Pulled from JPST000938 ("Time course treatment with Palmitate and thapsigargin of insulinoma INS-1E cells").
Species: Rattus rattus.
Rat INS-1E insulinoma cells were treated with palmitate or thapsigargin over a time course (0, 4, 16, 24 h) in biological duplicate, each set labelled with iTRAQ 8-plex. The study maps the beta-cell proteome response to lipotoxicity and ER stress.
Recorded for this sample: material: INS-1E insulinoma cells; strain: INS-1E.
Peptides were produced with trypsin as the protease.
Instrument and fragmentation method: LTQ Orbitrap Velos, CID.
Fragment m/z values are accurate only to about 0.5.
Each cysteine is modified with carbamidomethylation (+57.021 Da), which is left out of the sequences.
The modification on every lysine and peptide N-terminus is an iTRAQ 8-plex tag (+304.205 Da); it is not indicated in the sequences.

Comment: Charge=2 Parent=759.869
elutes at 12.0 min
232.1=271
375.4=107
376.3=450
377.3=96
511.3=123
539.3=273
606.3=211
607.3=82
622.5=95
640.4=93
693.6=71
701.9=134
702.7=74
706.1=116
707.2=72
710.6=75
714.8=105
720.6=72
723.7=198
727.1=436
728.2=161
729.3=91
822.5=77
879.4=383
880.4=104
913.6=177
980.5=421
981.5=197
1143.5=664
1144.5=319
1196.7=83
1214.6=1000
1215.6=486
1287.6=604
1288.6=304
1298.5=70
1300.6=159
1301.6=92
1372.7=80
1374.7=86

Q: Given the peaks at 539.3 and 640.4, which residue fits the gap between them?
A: Gap 101.1: threonine (T), residue mass 101.0.

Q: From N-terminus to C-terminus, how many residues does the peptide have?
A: It contains 12 residues.

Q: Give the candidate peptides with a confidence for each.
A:
#1 AYTGSESTADGR	0.99

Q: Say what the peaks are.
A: y2 (232.1), y6 (606.3), y8 (822.5), y9 (879.4), y10 (980.5), y11 (1143.5), b1 (376.3), b2 (539.3), b3 (640.4), b6 (913.6), b10 (1287.6), b3-H2O (622.5), a2 (511.3), b1 isotope (377.3), y6 isotope (607.3), y9 isotope (880.4), y10 isotope (981.5), y11 isotope (1144.5), b10 isotope (1288.6)